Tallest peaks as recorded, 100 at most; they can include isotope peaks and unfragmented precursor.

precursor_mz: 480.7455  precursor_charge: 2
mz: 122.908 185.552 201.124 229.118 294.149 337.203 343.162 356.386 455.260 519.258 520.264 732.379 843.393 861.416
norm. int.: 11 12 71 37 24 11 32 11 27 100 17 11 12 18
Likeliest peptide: VENVPQM[Oxidation]K - almost certain, 99%
PTMs: oxidation on M7 | Molecular formula: C40H69N11O14S | Theoretical neutral mass: 959.4746 Da | Share of listed intensity explained: 86% | Cleavages seen: 5 of 7 | From protein: NADH dehydrogenase [ubiquinone] 1 beta subcomplex subunit 3 (BV898_04098, A0A1W0X323) | Neutral mass: 959.476 Da | Residues whose order the peaks leave open: P5-Q6, M7-K8
Fragment matches: a2 at 201.12, b2 at 229.12, y2 at 294.15, b3 at 343.16, y4-CH4SO at 455.26, y4 at 519.26, y4 isotope at 520.26, y6 at 732.38, y7 at 861.42

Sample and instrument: The study covers Ramazzottius varieornatus and Hypsibius exemplaris. The sample: material: storage cells; treatment: starved 48 h. Digested with trypsin. Setup: Orbitrap Exploris 480, HCD.